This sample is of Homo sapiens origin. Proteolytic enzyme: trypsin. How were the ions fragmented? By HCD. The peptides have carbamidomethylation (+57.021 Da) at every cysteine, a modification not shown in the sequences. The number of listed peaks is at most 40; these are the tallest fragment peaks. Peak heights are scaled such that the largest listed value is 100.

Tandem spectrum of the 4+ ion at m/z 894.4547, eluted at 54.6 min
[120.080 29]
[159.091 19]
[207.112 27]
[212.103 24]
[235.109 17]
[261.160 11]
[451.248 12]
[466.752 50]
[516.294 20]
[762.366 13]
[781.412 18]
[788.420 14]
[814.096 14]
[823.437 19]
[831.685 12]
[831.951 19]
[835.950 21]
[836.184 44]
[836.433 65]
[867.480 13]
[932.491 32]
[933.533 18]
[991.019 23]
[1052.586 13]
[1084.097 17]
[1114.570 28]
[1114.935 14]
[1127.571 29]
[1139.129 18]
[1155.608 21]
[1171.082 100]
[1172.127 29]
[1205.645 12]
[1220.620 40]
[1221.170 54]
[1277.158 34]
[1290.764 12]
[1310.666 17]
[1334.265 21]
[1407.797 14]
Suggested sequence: FSPNTSQFLLVSSWDTSVRLYDVPANSM(ox)RLK (confidence 90%)
PTMs: oxidation on M28
Mass error: -0.8 ppm
Order taken from the database: F1-S2, P3-L9, S13-W14, D15-D22, P24-K31
Peak assignments: 1171.082 y20++, 466.752 y8++, 1220.620 y21++, 1277.158 y22++, 932.491 y8+, 1127.571 y19++, 120.080 F immonium, 207.112 a2+, 212.103 internal-PN, 991.019 y17++, 516.294 y9++, 159.091 W immonium, 781.412 y13-NH3++, 235.109 b2+, 814.096 y21+++, 261.160 internal-FL